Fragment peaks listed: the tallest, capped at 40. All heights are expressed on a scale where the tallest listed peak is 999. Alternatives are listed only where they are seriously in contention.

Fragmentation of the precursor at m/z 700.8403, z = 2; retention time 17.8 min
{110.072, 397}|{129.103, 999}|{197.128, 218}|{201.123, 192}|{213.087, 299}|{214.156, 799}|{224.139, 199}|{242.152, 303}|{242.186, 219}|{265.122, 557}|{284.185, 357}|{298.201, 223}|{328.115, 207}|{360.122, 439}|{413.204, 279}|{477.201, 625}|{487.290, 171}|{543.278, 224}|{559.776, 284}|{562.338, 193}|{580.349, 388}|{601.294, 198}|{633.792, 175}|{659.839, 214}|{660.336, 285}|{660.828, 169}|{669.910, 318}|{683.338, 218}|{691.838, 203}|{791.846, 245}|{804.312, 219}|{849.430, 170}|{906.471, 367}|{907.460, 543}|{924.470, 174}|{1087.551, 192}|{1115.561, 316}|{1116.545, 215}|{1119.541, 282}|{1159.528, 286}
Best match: QILKNPDDPDM[Oxidation]V
Conf.: medium, 70%
Alternatives: another sequence or form [very low, 30%]
Observed mass: 1399.666 Da
Identified fragments:
| m/z | ion |
|---|---|
| 265.122 | y2 +M[Oxidation]V |
| 477.201 | y4 +PD |
| 804.312 | y7 +PDD |
| 1159.528 | y10 +LKN |
| 242.152 | b2 +QI |
| 924.470 | b8 |
| 201.123 | y2-CH4SO |
| 413.204 | y4-CH4SO |
| 224.139 | b2-H2O |
| 580.349 | b5-NH3 |
| 906.471 | b8-H2O |
| 907.460 | b8-NH3 |
| 1119.541 | b10-NH3 |
| 559.776 | b10-H2O++ |
| 633.792 | b11-NH3++ |
| 214.156 | a2 |
| 691.838 | prec-H2O++ |
| 213.087 | PD internal |
| 242.186 | LK internal |
| 328.115 | PDD internal |
| 360.122 | PDM[Oxidation] internal |

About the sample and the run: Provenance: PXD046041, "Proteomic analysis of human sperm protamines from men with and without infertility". The sample analysed here came from Homo sapiens. The sample: material: sperm; extract: acid-extracted protamines, gel bands of protamine 1 and 2. Peptides were generated by digestion with trypsin. MS/MS acquired on Orbitrap Fusion Lumos.